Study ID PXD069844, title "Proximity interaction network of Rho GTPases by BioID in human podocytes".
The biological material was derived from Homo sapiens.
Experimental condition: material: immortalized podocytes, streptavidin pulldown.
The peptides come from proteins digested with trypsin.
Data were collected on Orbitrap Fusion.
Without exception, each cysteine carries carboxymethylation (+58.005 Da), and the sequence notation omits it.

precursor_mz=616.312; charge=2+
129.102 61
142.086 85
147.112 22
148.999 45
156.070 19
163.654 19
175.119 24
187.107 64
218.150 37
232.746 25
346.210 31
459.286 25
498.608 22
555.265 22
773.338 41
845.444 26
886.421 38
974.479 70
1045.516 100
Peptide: EEKEQELQAK
P(correct): 0.99
Mods: none
Molecular formula: C51H86N14O21
Theoretical neutral mass: 1230.6092 Da
Bonds covered: 5 of 9
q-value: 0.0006
Stretches of unproven order: E1-K3, E4-E6
Interpreted peaks: 147.11 -> y1 +K; 218.15 -> y2 +A; 346.21 -> y3 +Q; 459.29 -> y4 +L; 845.44 -> y7 +EQE; 773.34 -> b6; 886.42 -> b7 +L; 129.10 -> y1-H2O